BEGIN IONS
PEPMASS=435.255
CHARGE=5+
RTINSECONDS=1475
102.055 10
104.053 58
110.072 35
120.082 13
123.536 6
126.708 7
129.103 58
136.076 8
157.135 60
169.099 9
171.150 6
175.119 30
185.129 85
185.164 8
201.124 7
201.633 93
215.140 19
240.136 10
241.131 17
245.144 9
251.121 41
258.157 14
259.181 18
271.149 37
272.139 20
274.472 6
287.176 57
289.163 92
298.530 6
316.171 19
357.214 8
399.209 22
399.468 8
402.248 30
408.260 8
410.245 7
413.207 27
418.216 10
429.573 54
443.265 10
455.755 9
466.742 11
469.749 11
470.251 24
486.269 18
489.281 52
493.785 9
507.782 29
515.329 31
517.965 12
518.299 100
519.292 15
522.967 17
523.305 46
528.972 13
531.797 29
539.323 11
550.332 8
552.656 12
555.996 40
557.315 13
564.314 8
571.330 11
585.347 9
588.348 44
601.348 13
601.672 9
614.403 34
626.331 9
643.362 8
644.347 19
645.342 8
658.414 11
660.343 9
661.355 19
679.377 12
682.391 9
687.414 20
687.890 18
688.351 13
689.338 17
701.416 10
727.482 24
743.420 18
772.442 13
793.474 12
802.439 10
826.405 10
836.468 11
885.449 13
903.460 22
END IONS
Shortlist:
1. TRIDASKLELTEKVVSINR: 99%
Elemental formula: C93H166N28O31
Cleavages seen: 16 of 18
Observed mass: 2171.239 Da
Residues whose order the peaks leave open: T1-R2, T11-E12
Annotation:
102.06	immonium E
175.12	y1
241.13	b2-NH3
245.14	y4^2
258.16	b2
272.14	y2-NH3
289.16	y2
357.21	int EKV
402.25	y3
408.26	y7^2
443.27	b8^2
486.27	b4
489.28	y4
507.78	b9^2
523.31	y9^2
528.97	b14^3
539.32	y14^3
571.33	y5-NH3
588.35	y5
601.35	y16^3
626.33	b6-H2O
644.35	b6
679.38	b12^2
687.41	y6
743.42	b13^2
772.44	b7

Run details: Sampled organism(s): Desulfofundulus sp. TPOSR. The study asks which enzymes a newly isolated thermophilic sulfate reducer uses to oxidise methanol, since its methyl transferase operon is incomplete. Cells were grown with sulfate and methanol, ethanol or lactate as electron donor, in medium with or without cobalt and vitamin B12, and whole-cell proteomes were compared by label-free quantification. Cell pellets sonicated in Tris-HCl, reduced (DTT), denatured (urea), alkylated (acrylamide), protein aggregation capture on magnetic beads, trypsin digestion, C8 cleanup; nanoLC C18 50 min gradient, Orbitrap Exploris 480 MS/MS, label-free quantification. Experimental condition: strain: TPOSR (DSM 110707); genome: GCF_011393055.1; material: cells; treatment: lactate (20 mM) as electron donor; time: mid-exponential phase. The enzyme used for digestion was trypsin. Recorded with HCD fragmentation (instrument: Orbitrap Exploris 480).